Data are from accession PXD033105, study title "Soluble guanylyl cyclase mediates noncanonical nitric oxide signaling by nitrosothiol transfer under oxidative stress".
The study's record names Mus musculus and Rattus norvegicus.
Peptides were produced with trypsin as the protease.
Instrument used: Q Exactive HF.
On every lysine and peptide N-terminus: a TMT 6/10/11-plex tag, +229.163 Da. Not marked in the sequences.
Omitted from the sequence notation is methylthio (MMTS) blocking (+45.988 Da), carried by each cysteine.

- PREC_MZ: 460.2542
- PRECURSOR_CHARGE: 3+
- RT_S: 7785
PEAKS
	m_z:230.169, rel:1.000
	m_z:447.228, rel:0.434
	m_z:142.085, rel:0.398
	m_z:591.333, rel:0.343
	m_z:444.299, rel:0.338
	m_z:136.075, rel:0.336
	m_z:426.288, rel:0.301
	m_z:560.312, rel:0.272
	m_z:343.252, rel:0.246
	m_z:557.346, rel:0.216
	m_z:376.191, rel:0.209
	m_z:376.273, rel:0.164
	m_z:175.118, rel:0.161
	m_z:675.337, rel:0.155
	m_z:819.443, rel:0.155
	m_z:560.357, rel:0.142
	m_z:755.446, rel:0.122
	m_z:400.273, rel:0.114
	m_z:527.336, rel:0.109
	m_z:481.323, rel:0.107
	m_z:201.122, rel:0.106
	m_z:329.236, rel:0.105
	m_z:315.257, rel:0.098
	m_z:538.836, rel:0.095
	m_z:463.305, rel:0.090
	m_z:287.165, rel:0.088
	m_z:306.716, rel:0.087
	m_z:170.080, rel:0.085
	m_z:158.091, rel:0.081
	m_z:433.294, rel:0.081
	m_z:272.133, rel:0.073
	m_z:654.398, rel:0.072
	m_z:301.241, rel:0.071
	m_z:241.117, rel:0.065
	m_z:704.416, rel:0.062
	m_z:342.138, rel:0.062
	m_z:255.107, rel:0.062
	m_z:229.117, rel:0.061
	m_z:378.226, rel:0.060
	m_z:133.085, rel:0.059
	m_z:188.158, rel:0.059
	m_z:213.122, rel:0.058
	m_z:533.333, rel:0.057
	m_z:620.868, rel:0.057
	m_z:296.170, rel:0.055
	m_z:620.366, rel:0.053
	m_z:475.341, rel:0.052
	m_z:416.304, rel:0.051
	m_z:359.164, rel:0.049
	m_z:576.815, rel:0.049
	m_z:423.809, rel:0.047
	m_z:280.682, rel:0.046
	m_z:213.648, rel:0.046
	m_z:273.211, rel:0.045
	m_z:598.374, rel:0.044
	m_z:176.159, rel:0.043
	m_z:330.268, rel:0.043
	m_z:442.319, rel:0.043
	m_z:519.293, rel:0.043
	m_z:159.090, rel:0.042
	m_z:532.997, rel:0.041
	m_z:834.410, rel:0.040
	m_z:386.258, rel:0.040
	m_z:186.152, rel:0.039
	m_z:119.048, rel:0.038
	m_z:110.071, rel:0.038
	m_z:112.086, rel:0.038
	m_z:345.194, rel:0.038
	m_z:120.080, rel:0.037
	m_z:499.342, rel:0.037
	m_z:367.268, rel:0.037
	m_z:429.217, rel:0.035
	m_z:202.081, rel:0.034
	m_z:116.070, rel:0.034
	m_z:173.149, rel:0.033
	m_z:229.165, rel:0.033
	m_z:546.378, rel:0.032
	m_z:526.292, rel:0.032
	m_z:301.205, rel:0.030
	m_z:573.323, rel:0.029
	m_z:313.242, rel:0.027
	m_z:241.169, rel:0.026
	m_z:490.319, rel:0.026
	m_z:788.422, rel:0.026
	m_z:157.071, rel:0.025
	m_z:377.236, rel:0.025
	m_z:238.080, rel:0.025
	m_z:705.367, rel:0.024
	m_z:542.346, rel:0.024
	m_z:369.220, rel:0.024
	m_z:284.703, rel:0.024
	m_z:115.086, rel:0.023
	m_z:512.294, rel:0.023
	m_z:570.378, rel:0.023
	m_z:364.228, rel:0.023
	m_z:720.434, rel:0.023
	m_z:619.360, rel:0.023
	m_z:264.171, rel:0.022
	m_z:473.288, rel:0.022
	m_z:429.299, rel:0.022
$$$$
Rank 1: LTM(ox)LDIASNR [99%]
Monoisotopic mass: 1377.7489 Da
Mass error: -5.9 ppm
Matched intensity: 48%
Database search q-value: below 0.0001
Neutral mass: 1377.741 Da
Residues the ladder does not order: S8-N9
Ion assignments: 112.086: immonium R-NH3; 158.091: y1-NH3; 175.118: y1; 230.169: cleaved tag; 272.133: y2-NH3; 315.257: a1; 343.252: b1; 359.164: y3-NH3; 376.191: y3; 416.304: a2; 426.288: b2-H2O; 429.217: y4-H2O; 444.299: b2; 447.228: y4; 527.336: b3-CH4SO; 560.312: y5; 573.323: b3-H2O; 591.333: b3; 675.337: y6; 704.416: b4; 755.446: b5-CH4SO; 788.422: y7; 819.443: b5